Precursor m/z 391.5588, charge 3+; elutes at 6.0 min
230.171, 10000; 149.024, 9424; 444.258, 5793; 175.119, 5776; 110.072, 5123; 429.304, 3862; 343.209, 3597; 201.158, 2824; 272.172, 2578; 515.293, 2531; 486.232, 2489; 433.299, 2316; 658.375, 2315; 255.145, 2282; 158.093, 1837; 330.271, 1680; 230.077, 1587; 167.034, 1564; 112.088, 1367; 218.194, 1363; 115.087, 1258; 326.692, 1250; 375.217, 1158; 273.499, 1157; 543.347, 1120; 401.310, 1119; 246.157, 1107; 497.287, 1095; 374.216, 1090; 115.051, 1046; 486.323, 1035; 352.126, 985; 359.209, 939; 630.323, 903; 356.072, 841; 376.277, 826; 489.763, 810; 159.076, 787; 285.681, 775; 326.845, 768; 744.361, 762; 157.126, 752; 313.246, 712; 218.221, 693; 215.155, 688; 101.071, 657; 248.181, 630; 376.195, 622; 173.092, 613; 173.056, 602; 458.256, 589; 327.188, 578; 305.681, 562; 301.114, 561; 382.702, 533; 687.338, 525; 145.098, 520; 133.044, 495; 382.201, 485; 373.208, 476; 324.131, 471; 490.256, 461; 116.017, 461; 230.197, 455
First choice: K[+229.1629]AGGDATAPR
Match probability: 95%
Modified residues: a TMT 6/10/11-plex tag on K1
Elemental formula: C46[13C]4H86N15[15N]O16
Matched intensity: 51%
Backbone bonds with an ion: 8 of 9
Fragment matches: 112.088 Imm-R-NH3 | 158.093 y1-NH3 | 175.119 y1 | 215.155 b2^2 | 230.077 internal-GGD | 230.171 intact tag | 255.145 y2-NH3 | 272.172 y2 | 301.114 internal-AGGD | 330.271 a1 | 343.209 y3 | 401.310 a2 | 429.304 b2 | 444.258 y4 | 486.323 b3 | 497.287 y5-H2O | 515.293 y5 | 543.347 b4 | 630.323 y6 | 658.375 b5 | 687.338 y7 | 744.361 y8

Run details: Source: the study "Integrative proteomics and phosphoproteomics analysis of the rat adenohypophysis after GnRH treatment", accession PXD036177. The sample originates from Rattus norvegicus. The sample: material: adenohypophysis; multiplexed conditions: negative control and GnRH (gonadorelin) treated. The protease used was trypsin. Instrument and fragmentation method: Q Exactive HF, HCD.